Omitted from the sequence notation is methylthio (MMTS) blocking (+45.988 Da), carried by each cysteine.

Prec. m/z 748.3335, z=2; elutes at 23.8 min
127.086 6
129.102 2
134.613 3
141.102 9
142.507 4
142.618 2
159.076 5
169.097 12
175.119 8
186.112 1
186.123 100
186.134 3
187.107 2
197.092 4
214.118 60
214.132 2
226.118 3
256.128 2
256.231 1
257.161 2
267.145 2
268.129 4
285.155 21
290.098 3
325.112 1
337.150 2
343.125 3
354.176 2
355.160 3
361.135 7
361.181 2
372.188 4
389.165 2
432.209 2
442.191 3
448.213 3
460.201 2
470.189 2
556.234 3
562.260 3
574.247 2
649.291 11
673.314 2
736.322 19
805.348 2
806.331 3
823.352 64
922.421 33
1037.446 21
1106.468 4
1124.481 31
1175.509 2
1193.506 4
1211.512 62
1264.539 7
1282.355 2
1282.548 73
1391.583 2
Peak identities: 175.119 y1, 361.181 y3, 448.213 y4, 562.260 y5, 649.291 y6, 736.322 y7, 823.352 y8, 922.421 y9, 1037.446 y10, 1124.481 y11, 1211.512 y12, 1282.548 y13, 214.118 b2, 285.155 b3, 372.188 b4, 574.247 b6, 673.314 b7, 805.348 y8-18, 806.331 y8-17, 1106.468 y11-18, 1193.506 y12-18, 1264.539 y13-18, 197.092 b2-17, 267.145 b3-18, 268.129 b3-17, 354.176 b4-18, 355.160 b4-17, 442.191 b5-17, 556.234 b6-18, 186.123 a2, 257.161 a3, 159.076 internal AS, 169.097 internal VS-18, 187.107 internal VS, 290.098 internal SSD, 361.135 internal ASSD, 389.165 internal SSDV
Putative IDs: {"NVASSDVSSSNSGER": "99%"}
PTMs: none
Monoisotopic mass: 1494.6546 Da
Error: -1.5 ppm
Matched intensity: 91%
Order not shown by the fragments: N1-V2, G13-E14

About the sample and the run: The sample comes from Marchantia polymorpha. Digest: trypsin. Data were collected with HCD fragmentation on Orbitrap Exploris 480.